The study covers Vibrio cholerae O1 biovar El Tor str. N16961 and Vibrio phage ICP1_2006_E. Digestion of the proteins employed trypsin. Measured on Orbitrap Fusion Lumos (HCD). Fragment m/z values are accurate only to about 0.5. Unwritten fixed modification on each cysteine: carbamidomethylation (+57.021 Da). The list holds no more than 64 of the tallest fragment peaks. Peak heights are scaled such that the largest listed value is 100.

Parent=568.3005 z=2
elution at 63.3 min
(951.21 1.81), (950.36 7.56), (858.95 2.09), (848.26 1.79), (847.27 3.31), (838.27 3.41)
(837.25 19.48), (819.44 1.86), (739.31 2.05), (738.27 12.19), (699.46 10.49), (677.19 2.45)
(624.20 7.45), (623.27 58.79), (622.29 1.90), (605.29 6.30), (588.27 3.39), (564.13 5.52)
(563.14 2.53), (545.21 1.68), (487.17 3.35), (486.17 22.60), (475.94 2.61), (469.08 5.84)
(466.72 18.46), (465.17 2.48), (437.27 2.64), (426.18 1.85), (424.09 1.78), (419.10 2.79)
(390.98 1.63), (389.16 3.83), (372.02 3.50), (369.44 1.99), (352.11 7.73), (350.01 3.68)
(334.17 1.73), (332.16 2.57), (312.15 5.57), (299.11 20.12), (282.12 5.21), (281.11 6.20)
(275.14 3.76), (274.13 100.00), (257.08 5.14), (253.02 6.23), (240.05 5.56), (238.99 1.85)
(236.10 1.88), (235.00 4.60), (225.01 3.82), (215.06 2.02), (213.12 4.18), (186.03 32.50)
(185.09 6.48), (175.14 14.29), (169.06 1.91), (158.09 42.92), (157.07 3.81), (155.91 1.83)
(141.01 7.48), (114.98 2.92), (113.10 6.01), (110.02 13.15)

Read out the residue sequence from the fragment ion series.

The neutral mass of the precursor (m/z 568.3005, 2+) is 1134.586 Da.

y fragments, read from the C-terminus, starting with one water and one proton (19.018):
y1 175.14: +156.12 = R
y2 274.13: +98.99 = V
y3 389.16: +115.03 = D
y4 486.17: +97.01 = P
y5 623.27: +137.10 = H
y6 738.27: +115.00 = D
y7 837.25: +98.98 = V
y8 950.36: +113.11 = L/I
Going from the last y ion to the whole peptide (MH+): 185.23 = perhaps A + N, or G + K/Q (order unknown)

b series | from N-terminus | start H+ (1.007):
b2 186.03: +185.02 = perhaps A + N, or G + K/Q (order unknown)
b3 299.11: +113.08 = L/I

Partial sequence: <185.02>LVDHPDVR. L stands for leucine or isoleucine, which have the same mass.

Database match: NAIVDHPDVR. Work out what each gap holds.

185.02: NA, 185.080 by calculation
The whole peptide comes to 1134.578 Da, against 1134.586 measured.

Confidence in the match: 0.99
Identified fragments: 274.13 = y2, 623.27 = y5, 158.09 = a2, 186.03 = b2, 486.17 = y4, 299.11 = b3, 837.25 = y7, 466.72 = y8-H2O^2, 175.14 = y1, 110.02 = immonium H, 738.27 = y6, 950.36 = y8, 624.20 = y5 isotope, 605.29 = y5-H2O, 281.11 = b3-H2O, 312.15 = y5^2, 257.08 = y2-NH3, 389.16 = y3, 157.07 = y1-H2O, 838.27 = y7 isotope, 487.17 = y4 isotope, 739.31 = y6 isotope, 951.21 = y8 isotope